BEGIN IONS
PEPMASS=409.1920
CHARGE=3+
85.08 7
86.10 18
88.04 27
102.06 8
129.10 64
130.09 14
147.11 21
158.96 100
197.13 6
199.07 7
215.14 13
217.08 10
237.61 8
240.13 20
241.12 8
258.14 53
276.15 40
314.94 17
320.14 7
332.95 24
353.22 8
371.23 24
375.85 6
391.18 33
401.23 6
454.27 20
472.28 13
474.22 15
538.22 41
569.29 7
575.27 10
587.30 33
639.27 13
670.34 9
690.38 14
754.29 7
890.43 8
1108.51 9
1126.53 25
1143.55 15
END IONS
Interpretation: KELTDTM[Oxidation]DEK - 99%
Monoisotopic mass: 1224.5544 Da; Error: -0.2 ppm; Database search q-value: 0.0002; Protein: succinate dehydrogenase (sdhA, A0A060HMQ1); Location: 447-456; Protein's organism: Nitrososphaera viennensis; Stretches of unproven order: K1-E2
Peak annotations: imm. L/I = 86.10, imm. D = 88.04, imm. E = 102.06, y1-H2O = 129.10, y1-NH3 = 130.09, y1 = 147.11, int LT-H2O = 197.13, int TD-H2O = 199.07, int LT = 215.14, int TD = 217.08, b2-H2O = 240.13, b2-NH3 = 241.12, b2 = 258.14, y2 = 276.15, y5²⁺ = 320.14, b3-H2O = 353.22, b3 = 371.23, y3 = 391.18, b4-H2O = 454.27, b4 = 472.28, y4-CH4SO = 474.22, y4 = 538.22, b5-H2O = 569.29, y5-CH4SO = 575.27, b5 = 587.30, y5 = 639.27, b6-H2O = 670.34, y6 = 754.29

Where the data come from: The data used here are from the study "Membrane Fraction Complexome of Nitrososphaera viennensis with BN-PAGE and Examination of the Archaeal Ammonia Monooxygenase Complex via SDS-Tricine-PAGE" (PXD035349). The biological material was derived from Nitrososphaera viennensis EN76. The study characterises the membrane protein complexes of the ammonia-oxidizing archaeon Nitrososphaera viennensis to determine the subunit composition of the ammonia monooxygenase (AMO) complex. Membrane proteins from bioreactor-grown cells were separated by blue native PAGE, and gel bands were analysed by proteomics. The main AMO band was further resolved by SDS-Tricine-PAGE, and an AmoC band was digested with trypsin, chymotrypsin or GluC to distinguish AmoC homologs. Sample details: strain: EN76; material: membrane fraction; medium: freshwater medium with ammonium chloride and pyruvate; setting: continuous bioreactor culture; extract: n-dodecyl-beta-D-maltoside solubilised membrane proteins, gel bands. Digested with trypsin. Instrument for these spectra: Q Exactive HF. The software merged each recognised isotope cluster into one peak at charge 1.